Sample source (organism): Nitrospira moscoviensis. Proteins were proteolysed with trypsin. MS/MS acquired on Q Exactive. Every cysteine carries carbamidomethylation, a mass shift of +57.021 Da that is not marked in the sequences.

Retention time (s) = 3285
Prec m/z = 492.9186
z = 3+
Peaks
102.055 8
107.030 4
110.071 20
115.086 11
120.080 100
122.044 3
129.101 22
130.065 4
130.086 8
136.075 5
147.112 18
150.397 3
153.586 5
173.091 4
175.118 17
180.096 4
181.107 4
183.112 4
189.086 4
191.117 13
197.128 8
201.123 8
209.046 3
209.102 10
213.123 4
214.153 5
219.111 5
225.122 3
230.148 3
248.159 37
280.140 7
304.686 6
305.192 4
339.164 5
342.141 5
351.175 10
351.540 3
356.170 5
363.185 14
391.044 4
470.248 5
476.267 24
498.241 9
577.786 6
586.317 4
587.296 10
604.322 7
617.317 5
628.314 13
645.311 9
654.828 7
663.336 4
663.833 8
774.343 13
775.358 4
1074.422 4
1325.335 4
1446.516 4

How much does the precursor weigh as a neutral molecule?
First m/z − 1.00728, then × 3: 1475.734 Da.

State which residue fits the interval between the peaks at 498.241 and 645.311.
Difference 147.070, in line with phenylalanine (F) (residue mass 147.068).

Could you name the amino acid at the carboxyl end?
It is lysine (K).

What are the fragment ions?
E immonium 102.055
H immonium 110.071
a2 115.086
F immonium 120.080
y1-H2O 129.101
y1-NH3 130.086
y1 147.112
y3-H2O++ 173.091
internal AH-CO 181.107
internal AH 209.102
y2-H2O 230.148
y2 248.159
internal AAH 280.140
b4 351.175
internal AHF 356.170
y3 363.185
a5 470.248
y4 476.267
b5 498.241
y5-H2O 586.317
y5-NH3 587.296
y5 604.322
a6 617.317
b6 645.311
b7 774.343

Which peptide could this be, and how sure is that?
#1 AAAHFFEVQIDTK | 0.99